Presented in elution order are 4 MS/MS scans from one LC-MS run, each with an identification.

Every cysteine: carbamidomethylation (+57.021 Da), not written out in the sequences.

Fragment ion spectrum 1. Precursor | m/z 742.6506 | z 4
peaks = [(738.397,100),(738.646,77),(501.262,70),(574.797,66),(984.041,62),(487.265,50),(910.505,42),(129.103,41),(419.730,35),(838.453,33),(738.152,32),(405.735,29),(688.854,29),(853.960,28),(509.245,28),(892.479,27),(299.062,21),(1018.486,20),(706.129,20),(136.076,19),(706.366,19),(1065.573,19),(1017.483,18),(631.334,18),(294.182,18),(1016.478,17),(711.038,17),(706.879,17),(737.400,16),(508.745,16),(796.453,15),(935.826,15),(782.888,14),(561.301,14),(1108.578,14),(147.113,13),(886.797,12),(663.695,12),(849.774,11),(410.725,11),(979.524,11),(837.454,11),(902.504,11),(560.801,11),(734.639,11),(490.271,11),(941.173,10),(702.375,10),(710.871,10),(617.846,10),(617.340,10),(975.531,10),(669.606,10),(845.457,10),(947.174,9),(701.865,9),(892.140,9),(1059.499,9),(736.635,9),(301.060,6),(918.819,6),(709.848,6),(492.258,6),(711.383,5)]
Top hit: SKDRITHYFIDLNKKENKNSNKFK - highly likely
Peak labels: y1-H2O = 129.103; Y immonium = 136.076; y1 = 147.113; y2 = 294.182; b7-H2O++ = 410.725; b7++ = 419.730; b4 = 487.265; y8++ = 490.271; b8-H2O++ = 492.258; b8++ = 501.262; b9++ = 574.797; b10++ = 631.334; b16+++ = 663.695; b11++ = 688.854; y6 = 737.400; parent-H2O++++ = 738.152; parent-NH3++++ = 738.397; parent-NH3++++ M+1 = 738.646; y13++ = 796.453; b7 = 838.453; y14-NH3++ = 845.457; y14++ = 853.960; b22+++ = 892.140; b22+++ M+1 = 892.479; y15++ = 910.505; b23+++ = 941.173; y16-NH3++ = 975.531; y8 = 979.524; y16++ = 984.041; y17++ = 1065.573; y9 = 1108.578

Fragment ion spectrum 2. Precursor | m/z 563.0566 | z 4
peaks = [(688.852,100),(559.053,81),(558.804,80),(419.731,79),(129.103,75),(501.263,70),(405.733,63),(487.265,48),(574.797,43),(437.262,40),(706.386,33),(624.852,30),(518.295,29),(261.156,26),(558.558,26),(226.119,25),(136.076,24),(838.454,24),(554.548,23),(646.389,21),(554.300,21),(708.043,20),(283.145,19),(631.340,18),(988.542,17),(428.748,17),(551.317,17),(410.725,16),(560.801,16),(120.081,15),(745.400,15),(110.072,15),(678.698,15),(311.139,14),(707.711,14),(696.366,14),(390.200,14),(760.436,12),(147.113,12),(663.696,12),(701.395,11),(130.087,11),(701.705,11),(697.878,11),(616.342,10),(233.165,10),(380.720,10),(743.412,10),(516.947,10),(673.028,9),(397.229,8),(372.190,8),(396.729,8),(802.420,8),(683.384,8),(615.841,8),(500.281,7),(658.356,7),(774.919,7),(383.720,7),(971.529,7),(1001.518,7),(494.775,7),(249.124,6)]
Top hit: SKDRITHYFIDLNKKENK - almost certain
Peak labels: H immonium = 110.072; F immonium = 120.081; y1-H2O = 129.103; y1-NH3 = 130.087; Y immonium = 136.076; y1 = 147.113; y2 = 261.156; internal YF-CO = 283.145; internal YF = 311.139; y3-H2O = 372.190; y6++ = 380.720; y3 = 390.200; b7-H2O++ = 410.725; b7++ = 419.731; y7-NH3++ = 428.748; y7++ = 437.262; b4 = 487.265; y8++ = 494.775; y4-H2O = 500.281; b8++ = 501.263; y12+++ = 516.947; y4 = 518.295; y9++ = 551.317; parent-H2O++++ = 558.558; parent-NH3++++ = 558.804; parent-NH3++++ M+1 = 559.053; b9++ = 574.797; y10-H2O++ = 615.841; y10-NH3++ = 616.342; y10++ = 624.852; b10++ = 631.340; y5 = 646.389; b16+++ = 663.696; y16+++ = 678.698; b6-H2O = 683.384; b11++ = 688.852; b6 = 701.395; b17+++ = 701.705; y11++ = 706.386; y6-NH3 = 743.412; b12++ = 745.400; y6 = 760.436; y12++ = 774.919; b13++ = 802.420; b7 = 838.454; y8 = 988.542; b8 = 1001.518

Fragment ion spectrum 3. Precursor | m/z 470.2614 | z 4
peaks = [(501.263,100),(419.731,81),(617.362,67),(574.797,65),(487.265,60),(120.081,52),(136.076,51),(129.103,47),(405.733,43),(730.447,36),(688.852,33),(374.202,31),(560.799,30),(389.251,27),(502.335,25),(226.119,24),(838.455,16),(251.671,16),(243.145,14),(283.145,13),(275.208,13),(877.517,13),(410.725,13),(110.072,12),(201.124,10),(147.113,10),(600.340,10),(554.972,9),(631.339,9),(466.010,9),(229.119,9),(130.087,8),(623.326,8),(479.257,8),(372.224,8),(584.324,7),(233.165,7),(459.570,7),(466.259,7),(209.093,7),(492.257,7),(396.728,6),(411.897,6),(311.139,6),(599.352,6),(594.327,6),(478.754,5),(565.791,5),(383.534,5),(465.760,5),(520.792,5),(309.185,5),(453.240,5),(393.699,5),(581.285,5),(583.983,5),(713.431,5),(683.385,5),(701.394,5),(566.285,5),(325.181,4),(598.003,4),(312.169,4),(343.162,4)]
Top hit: SKDRITHYFIDLNKK - almost certain
Peak labels: H immonium = 110.072; F immonium = 120.081; y1-H2O = 129.103; y1-NH3 = 130.087; Y immonium = 136.076; y1 = 147.113; internal ID-CO = 201.124; internal ID = 229.119; internal NK = 243.145; y4++ = 251.671; y2 = 275.208; internal YF-CO = 283.145; y5++ = 309.185; internal YF = 311.139; internal DLN = 343.162; y3-NH3 = 372.224; b9+++ = 383.534; y3 = 389.251; b7-H2O++ = 410.725; b7++ = 419.731; b11+++ = 459.570; parent-H2O++++ = 465.760; parent-NH3++++ = 466.010; parent-NH3++++ M+1 = 466.259; b4 = 487.265; b8-H2O++ = 492.257; b8++ = 501.263; y4 = 502.335; y8++ = 520.792; y13+++ = 554.972; b9-H2O++ = 565.791; b9-NH3++ = 566.285; b9++ = 574.797; y5-H2O = 599.352; y5 = 617.362; b10++ = 631.339; b6-H2O = 683.385; b11++ = 688.852; b6 = 701.394; y6 = 730.447; b7 = 838.455; y7 = 877.517

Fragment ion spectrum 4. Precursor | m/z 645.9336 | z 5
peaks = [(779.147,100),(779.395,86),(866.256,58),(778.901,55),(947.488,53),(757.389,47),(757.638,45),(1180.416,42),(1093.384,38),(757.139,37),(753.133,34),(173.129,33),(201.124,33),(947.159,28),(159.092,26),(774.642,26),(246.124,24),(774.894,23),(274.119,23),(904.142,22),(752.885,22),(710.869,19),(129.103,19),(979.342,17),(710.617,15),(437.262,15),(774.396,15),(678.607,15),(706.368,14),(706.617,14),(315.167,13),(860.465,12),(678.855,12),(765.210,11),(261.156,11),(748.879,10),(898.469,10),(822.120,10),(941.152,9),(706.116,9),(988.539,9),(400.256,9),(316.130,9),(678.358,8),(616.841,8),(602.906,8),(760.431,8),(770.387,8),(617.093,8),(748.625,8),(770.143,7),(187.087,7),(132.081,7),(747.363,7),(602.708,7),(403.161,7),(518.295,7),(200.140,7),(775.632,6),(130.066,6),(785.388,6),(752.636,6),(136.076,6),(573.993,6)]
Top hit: ISWEMDSKSKDRITHYFIDLNKKENK - highly likely
Peak labels: y1-H2O = 129.103; Y immonium = 136.076; W immonium = 159.092; a2 = 173.129; y3-NH3++ = 187.087; b2 = 201.124; y2 = 261.156; y7++ = 437.262; y4 = 518.295; y6 = 760.431; y20+++ = 822.120; y21+++ = 860.465; y22+++ = 904.142; y23+++ = 947.159; y23+++ M+1 = 947.488; y8 = 988.539

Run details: The origin of the sample is Homo sapiens. The proteins had been digested by trypsin. Fragmentation used: HCD.